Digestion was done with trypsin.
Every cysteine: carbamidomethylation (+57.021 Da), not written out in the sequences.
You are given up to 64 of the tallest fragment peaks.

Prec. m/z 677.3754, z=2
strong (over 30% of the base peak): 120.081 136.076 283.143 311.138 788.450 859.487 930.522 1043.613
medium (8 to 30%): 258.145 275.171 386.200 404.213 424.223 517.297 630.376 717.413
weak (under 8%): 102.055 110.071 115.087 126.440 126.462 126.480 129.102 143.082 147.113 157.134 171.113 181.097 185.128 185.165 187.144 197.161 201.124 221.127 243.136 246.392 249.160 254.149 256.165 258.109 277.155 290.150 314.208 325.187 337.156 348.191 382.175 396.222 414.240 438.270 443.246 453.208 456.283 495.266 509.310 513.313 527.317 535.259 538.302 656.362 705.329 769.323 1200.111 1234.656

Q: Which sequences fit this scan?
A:
1. FYIAAASLLEQK (secure)

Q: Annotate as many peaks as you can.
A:
147.113: y(1)+
275.171: y(2)+
404.213: y(3)+
517.297: y(4)+
630.376: y(5)+
717.413: y(6)+
788.450: y(7)+
859.487: y(8)+
930.522: y(9)+
1043.613: y(10)+
311.138: b(2)+
424.223: b(3)+
129.102: y(1)-H2O+
258.145: y(2)-NH3+
386.200: y(3)-H2O+
283.143: a(2)+
115.087: int(AA-CO)
143.082: int(AA)
157.134: int(IA-CO)
185.128: int(IA)
201.124: int(SL)
243.136: int(LE)
249.160: int(YI-CO)
256.165: int(IAA)
258.109: int(EQ)
277.155: int(YI)
314.208: int(SLL)
348.191: int(YIA)
102.055: immonium E
120.081: immonium F
136.076: immonium Y

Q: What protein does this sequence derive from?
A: Homoaconitase, mitochondrial (SMACR_05116, A0A8S8ZMY5), residues 432 to 443.